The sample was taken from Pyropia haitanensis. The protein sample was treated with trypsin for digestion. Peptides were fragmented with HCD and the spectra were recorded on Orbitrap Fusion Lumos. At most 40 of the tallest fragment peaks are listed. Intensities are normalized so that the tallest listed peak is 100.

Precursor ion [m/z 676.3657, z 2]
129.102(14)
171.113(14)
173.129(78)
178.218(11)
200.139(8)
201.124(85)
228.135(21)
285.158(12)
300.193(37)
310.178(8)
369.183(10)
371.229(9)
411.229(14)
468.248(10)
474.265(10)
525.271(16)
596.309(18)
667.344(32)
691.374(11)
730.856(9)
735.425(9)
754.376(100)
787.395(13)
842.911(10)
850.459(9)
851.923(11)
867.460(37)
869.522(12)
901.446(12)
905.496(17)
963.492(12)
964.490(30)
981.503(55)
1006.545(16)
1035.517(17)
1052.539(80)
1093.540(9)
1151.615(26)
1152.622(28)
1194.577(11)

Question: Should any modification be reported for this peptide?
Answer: No modification to report.

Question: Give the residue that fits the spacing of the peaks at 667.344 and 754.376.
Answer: Peak-to-peak difference 87.032; matches serine (S), residue mass 87.032.

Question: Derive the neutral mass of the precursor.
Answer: From (m/z − 1.00728) × 2 we get 1350.717 Da.

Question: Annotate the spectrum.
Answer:
310.178	y2
411.229	y3
525.271	y4
596.309	y5
667.344	y6
754.376	y7
867.460	y8
981.503	y9
1052.539	y10
1151.615	y11
201.124	b2
300.193	b3
371.229	b4
129.102	y1-H2O
369.183	y7-NH3(2+)
963.492	y9-H2O
964.490	y9-NH3
1035.517	y10-NH3
468.248	b5-NH3
173.129	a2
171.113	VA internal
200.139	NL-CO internal
228.135	NL internal
285.158	VAN internal
1152.622	y11 iso1

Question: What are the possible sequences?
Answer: SLVANLSAANTYK
Certainty: 0.99